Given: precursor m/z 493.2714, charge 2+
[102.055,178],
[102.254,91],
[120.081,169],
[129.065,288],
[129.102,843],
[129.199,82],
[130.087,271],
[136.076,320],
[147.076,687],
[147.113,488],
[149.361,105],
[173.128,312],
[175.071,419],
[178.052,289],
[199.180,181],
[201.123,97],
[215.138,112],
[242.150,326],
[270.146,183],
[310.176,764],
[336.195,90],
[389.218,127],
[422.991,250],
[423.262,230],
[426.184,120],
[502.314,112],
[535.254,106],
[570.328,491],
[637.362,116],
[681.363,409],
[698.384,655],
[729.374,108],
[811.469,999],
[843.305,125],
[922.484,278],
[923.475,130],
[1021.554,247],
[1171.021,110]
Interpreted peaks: 147.113 y1 | 310.176 y2 | 423.262 y3 | 570.328 y4 | 698.384 y5 | 811.469 y6 | 175.071 b2 | 129.102 y1-H2O | 130.087 y1-NH3 | 681.363 y5-NH3 | 270.146 b3-H2O | 147.076 a2 | 173.128 int. SL-CO | 201.123 int. SL | 242.150 int. LQ | 389.218 int. LQF | 120.081 immonium F | 136.076 immonium Y
Best match: SSLQFLYK
Est. probability: 0.99
Modifications: none
Calculated mass: 984.5280 Da
Precursor error: +0.2 ppm
Cleavages seen: 6 of 7
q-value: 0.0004
Precursor neutral mass: 984.528 Da
Residues the ladder does not order: none

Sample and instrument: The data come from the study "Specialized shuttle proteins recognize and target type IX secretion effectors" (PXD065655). The sample was obtained from Flavobacterium johnsoniae. Experimental condition: strain: CJ1827 (streptomycin-resistant derivative of ATCC 17061); material: cell lysate; medium: Casitone Yeast Extract (CYE); extract: anti-GFP co-immunoprecipitation after DSSO cross-linking. The protein sample was treated with trypsin for digestion. Spectra were acquired on Q Exactive Plus. Fragments with a clear isotope pattern were recalculated as singly charged ions.